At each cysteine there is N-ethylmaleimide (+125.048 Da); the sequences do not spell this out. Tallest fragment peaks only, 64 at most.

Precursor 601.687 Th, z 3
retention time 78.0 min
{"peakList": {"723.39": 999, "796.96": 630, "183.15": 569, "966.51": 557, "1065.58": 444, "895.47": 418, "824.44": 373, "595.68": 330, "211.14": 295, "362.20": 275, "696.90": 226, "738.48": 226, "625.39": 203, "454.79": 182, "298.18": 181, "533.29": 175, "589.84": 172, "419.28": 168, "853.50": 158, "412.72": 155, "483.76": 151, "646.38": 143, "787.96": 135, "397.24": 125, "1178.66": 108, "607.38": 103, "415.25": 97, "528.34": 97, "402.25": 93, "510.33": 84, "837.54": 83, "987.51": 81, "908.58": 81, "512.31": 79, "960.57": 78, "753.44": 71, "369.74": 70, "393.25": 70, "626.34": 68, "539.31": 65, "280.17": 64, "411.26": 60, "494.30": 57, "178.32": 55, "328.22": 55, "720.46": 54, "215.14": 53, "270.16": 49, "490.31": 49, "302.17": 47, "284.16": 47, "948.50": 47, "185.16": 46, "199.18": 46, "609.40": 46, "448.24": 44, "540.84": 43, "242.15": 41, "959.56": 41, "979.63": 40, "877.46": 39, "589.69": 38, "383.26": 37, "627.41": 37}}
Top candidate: PLSLTLIVAATPSHGIGR (99%)
Modified residues: none
Formula: C81H139N23O23
Intensity explained: 87%
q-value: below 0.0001
Measured neutral mass: 1802.039 Da
Residues whose order the peaks leave open: G15-R18
Assigned peaks:
ion	m/z
y4	402.25
y5	539.31
y5++	270.16
y6	626.34
y7	723.39
y7++	362.20
y8	824.44
y8++	412.72
y9	895.47
y9++	448.24
y10	966.51
y10++	483.76
y11	1065.58
y11++	533.29
y12	1178.66
y12++	589.84
y13++	646.38
y14++	696.90
y15++	753.44
y16++	796.96
y17++	853.50
b2	211.14
b3	298.18
b4	411.26
b5	512.31
b6	625.39
b7	738.48
b8	837.54
b9	908.58
b10	979.63
y9-H2O	877.46
y10-H2O	948.50
y16-H2O++	787.96
b3-H2O	280.17
b4-H2O	393.25
b5-H2O	494.30
b6-H2O	607.38
b7-H2O	720.46
a2	183.15
a4	383.26
precursor-H2O+++	595.68
int. LT	215.14
int. VAA	242.15
int. SLT-H2O	284.16
int. SLT	302.17
int. LTL	328.22
int. LSLT	415.25

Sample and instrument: Species listed for the study: Yarrowia lipolytica and Rhodotorula toruloides. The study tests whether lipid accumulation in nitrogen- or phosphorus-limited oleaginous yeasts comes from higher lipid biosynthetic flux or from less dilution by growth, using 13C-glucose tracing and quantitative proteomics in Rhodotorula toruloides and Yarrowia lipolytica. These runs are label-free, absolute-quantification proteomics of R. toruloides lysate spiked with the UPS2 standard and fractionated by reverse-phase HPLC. Protease for the digest: trypsin. Fragment ions were generated by HCD.